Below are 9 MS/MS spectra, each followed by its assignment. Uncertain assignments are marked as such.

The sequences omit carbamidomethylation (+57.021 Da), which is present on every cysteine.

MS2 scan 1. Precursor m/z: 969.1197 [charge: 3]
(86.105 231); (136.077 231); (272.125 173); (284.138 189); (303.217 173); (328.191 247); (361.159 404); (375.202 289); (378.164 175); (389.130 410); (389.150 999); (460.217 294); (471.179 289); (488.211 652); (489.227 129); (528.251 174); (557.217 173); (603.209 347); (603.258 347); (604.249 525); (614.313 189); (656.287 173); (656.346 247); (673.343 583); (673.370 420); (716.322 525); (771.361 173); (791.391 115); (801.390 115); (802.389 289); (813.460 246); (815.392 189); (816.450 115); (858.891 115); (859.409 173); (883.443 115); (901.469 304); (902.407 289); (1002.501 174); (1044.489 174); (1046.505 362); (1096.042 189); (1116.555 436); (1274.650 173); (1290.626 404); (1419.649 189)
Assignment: (pyro)-QNYVDLVSSLSPSLESSSQVEPGTDRK
How sure: 0.90
Alternatives: n/a
Modifications: cyclisation to pyroglutamate on the N-terminus | Chemical formula: C123H197N33O48 | Explained intensity: 46% | Neutral mass: 2904.337 Da | Stretches of unproven order: Q1-Y3, D5-L6, S9-L14, S18-Q19, V20-E21, P22-D25, R26-K27
Assignments: y2 +RK 303.217; y6 673.370; y8 +VE 901.469; y10 +SQ 1116.555; y12 +SS 1290.626; y13 +E 1419.649; y19++ 1002.501; b3 +(pyro)-QNY 389.150; b4 +V 488.211; b6 +DL 716.322; b7 +V 815.392; y6-NH3 656.346; y15-H2O++ 801.390; b4-NH3 471.179; a4 460.217; int. SPS 272.125; int. YVD 378.164; immonium Y 136.077

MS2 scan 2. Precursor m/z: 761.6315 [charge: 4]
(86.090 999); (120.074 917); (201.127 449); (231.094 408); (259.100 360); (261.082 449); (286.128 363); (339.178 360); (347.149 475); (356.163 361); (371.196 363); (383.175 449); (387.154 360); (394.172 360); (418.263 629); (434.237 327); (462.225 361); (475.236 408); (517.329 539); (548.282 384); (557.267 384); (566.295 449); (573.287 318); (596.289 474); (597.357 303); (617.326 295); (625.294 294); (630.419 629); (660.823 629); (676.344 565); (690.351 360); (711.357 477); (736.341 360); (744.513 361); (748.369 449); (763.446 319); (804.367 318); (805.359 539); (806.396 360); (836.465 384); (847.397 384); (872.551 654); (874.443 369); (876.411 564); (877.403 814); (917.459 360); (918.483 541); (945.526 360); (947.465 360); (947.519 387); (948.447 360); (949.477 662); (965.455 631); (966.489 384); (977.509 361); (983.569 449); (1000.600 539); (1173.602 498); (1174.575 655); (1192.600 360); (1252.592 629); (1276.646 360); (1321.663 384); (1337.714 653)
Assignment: (pyro)-QFAPIHAEAPEFM(ox)EMSVEQEILVTGIK
How sure: 0.45
Alternatives: (pyro)-QFAPIHAEAPEFMEM(ox)SVEQEILVTGIK 0.45
Localization is not certain.
Neutral mass: 3042.497 Da
Assignments (first sequence): y4 418.263; y5 +V 517.329; y6 +L 630.419; y8 +EI 872.551; y9 +Q 1000.600; y22++ 1252.592; b6++ 339.178; b7 +A 748.369; b8 +E 877.403; b9 +A 948.447; b11 +PE 1174.575; y4-NH3++ 201.127; y9-NH3 983.569; int. PIHAE 548.282

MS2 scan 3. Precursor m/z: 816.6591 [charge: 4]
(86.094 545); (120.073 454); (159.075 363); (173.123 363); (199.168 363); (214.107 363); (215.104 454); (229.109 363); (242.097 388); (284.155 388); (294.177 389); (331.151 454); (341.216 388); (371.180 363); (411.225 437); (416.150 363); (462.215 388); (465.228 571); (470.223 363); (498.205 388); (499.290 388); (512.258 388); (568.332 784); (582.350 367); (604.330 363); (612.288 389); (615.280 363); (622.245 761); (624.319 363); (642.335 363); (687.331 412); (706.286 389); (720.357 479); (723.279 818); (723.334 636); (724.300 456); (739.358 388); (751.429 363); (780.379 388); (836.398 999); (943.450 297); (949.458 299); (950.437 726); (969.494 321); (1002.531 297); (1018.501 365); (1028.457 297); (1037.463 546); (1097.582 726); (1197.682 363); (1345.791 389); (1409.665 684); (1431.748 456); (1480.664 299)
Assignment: ILVNQLSVDDVNVLTCATGTLSNLTCNNSK
How sure: 0.60
Alternatives: other 0.40
Neutral mass: 3262.607 Da
Assignments: y7 836.398; y8 +N 950.437; y9 +S 1037.463; y13 1409.665; b10 1097.582; y6-NH3 706.286; b7-NH3 751.429; immonium L/I 86.094

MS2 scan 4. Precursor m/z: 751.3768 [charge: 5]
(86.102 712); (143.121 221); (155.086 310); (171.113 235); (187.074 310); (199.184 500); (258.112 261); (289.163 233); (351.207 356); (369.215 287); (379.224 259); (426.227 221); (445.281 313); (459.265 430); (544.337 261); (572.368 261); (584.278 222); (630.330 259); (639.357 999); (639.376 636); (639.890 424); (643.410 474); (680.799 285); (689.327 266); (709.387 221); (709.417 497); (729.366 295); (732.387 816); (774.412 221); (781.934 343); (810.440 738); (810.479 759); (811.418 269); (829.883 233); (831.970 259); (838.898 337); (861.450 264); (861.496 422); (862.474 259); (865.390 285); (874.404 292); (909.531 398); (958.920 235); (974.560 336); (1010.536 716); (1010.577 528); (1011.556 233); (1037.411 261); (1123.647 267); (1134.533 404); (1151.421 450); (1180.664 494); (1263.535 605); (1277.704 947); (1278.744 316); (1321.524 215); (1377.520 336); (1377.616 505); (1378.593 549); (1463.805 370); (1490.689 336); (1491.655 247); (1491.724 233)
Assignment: ILTVEDHYYEGGIGEAVSSAVVGEPGITVTHLAVNR
How sure: 0.90
Alternatives: n/a
Modifications: none | Chemical formula: C166H262N44O55 | Explained intensity: 30% | Neutral mass: 3751.848 Da | Stretches of unproven order: I1-Y9, E10-G12, G14-E15, V17-V21, G23-E24, V29-T30, H31-L32, A33-V34, N35-R36
Assignments: y2 +NR 289.163; y4 +AV 459.265; y6 +HL 709.417; y8 +VT 909.531; y9 +T 1010.577; y10 +I 1123.647; y11 +G 1180.664; y12++ +P 639.376; y14 +GE 1463.805; y15++ +V 781.934; b9 1134.533; b12 +EGG 1377.616; b12++ 689.327; b13 +I 1490.689; b15++ +GE 838.898; b16++ +A 874.404; b15-H2O++ 829.883; a2 199.184; int. PGIT 369.215

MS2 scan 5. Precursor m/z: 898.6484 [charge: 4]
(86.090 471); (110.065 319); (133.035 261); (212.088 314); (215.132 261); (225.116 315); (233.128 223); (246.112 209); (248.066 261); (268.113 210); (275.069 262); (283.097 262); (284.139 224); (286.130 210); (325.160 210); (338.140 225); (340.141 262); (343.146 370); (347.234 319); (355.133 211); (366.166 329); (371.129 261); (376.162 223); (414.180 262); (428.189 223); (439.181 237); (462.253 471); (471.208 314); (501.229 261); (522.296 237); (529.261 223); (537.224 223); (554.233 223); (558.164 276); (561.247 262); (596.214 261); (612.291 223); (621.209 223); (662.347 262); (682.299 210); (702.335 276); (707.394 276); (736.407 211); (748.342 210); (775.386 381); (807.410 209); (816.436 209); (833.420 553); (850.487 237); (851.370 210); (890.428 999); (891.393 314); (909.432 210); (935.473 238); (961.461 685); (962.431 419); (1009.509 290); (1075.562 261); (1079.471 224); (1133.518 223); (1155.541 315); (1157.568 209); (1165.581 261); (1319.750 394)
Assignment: SCNCVTELDGQVENLHLDLCCLAGNQEDLSK
How sure: 0.60
Alternatives: other 0.40
Neutral mass: 3590.564 Da
Assignments: y3 +LSK 347.234; y4 +D 462.253; y8 890.428; y9 +A 961.461; b2 +SC 248.066; b5 +NCV 621.209; y6-NH3 702.335; y10-NH3++ 529.261; y20-H2O++ 1155.541

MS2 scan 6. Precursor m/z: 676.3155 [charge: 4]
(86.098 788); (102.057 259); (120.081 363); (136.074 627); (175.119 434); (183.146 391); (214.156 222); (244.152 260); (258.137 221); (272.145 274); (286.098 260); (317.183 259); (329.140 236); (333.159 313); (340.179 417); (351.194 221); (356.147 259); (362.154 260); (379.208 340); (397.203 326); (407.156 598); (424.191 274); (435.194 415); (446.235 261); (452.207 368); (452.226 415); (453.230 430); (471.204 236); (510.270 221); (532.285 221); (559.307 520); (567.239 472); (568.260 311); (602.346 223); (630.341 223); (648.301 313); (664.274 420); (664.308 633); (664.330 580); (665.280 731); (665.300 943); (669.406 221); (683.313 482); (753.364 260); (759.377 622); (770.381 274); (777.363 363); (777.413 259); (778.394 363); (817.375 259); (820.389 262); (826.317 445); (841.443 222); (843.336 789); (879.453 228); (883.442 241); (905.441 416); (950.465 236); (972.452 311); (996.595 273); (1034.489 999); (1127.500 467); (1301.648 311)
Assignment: YIYDQCPAVAGYGPIEQLPDYNR
How sure: 0.90
Alternatives: n/a
Modifications: only the fixed ones | Chemical formula: C122H176N30O38S | Explained intensity: 40% | Neutral mass: 2701.233 Da | Stretches of unproven order: Y1-Q5, P7-Y12, G13-I15, Q17-L18, P19-D20, Y21-N22
Assignments: y1 +R 175.119; y3 +YN 452.226; y5 +PD 664.308; y7 +QL 905.441; y7++ 453.230; y8 +E 1034.489; y11 +GPI 1301.648; b5 683.313; b6 +C 843.336; y3-NH3 435.194; y6-H2O 759.377; b5-H2O 665.300; b6-NH3 826.317; int. YDQ 407.156; immonium L/I 86.098; immonium E 102.057; immonium Y 136.074

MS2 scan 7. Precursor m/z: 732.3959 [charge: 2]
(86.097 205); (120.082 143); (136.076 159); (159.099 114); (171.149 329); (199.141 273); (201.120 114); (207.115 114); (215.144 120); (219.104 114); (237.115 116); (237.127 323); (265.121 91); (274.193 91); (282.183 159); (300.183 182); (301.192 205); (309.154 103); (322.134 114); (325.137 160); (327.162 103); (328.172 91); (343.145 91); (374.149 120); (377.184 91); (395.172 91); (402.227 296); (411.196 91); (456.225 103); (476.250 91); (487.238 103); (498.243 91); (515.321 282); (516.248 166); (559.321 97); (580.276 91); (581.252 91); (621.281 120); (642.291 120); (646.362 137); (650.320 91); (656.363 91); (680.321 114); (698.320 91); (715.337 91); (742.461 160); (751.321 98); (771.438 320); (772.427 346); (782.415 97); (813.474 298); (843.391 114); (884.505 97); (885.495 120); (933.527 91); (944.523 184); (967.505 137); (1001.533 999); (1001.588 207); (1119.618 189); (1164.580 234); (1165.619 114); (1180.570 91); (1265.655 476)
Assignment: VVTYGMANLLTGPK
How sure: 0.90
Alternatives: n/a
Modifications: none | Chemical formula: C66H110N16O19S | Explained intensity: 35% | Neutral mass: 1462.777 Da | Stretches of unproven order: T3-Y4, A7-L9, L10-T11, G12-K14
Assignments: y3 +GPK 301.192; y5 +LT 515.321; y8 +ANL 813.474; y9 +M 944.523; y10 +G 1001.533; y12 +TY 1265.655; b2 +VV 199.141; b3-H2O 282.183; a2 171.149; int. GMAN 374.149; immonium L/I 86.097; immonium Y 136.076

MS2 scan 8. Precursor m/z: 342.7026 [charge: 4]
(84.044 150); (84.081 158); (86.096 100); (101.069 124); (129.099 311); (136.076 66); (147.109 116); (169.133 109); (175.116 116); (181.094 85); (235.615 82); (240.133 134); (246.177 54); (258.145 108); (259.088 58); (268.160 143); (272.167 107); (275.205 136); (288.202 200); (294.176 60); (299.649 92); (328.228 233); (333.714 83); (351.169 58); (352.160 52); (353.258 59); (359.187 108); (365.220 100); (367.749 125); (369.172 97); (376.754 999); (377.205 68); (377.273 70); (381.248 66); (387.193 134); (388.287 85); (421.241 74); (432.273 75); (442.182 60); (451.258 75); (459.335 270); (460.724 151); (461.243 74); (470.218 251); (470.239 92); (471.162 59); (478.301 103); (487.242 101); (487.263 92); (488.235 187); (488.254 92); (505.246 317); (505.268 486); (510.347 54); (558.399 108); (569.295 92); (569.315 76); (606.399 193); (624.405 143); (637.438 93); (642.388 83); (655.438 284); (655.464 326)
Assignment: KEETQPPVALKK
How sure: 0.99
Alternatives: n/a
Modifications: none | Chemical formula: C61H106N16O19 | Explained intensity: 48% | Neutral mass: 1366.781 Da | Stretches of unproven order: K1-E2
Assignments: y2 +KK 275.205; y3 +L 388.287; y4 +A 459.335; y5 +V 558.399; y6 +P 655.438; y6++ 328.228; y7++ +P 376.754; b2 +KE 258.145; b3 +E 387.193; b4 +T 488.235; y8-NH3++ 432.273; b2-H2O 240.133; b3-H2O 369.172; b4-H2O 470.218; b4-H2O++ 235.615; b5-H2O++ 299.649; a3 359.187; int. PPVA 365.220; int. PVAL 381.248; int. PPVAL 478.301; int. PPVALK 606.399; immonium E-H2O 84.044; immonium K-NH3 84.081; immonium L/I 86.096

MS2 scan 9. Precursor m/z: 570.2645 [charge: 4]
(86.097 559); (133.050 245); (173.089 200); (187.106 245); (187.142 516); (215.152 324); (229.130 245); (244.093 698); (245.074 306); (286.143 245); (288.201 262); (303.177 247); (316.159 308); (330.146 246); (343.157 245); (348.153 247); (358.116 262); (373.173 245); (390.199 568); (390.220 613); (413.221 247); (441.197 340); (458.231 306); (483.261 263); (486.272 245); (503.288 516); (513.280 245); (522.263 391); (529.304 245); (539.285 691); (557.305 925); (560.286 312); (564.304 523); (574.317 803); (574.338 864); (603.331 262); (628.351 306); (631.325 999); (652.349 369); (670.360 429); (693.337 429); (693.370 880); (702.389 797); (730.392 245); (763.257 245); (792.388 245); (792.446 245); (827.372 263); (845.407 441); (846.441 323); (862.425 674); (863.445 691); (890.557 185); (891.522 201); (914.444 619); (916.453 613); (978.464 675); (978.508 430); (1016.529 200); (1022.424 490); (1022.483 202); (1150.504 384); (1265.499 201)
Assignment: TLDQVLEDVDQCCQALSQR
How sure: 0.90
Alternatives: n/a
Modifications: only the fixed ones | Chemical formula: C91H152N28O36S2 | Explained intensity: 32% | Neutral mass: 2277.029 Da | Stretches of unproven order: T1-Q4, V5-D8, V9-D10, Q11-C12, L16-S17, Q18-R19
Assignments: y2 +QR 303.177; y4 +LS 503.288; y5 +A 574.338; y6 +Q 702.389; y7 +C 862.425; y9 +QC 1150.504; b4 458.231; b8 914.444; y4-NH3 486.272; y5-NH3 557.305; y7-NH3 845.407; b4-NH3 441.197; b5-H2O 539.285; a2 187.142; immonium L/I 86.097

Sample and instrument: The sample under study is from Homo sapiens. Digestion: trypsin. MS instrument: TripleTOF 5600.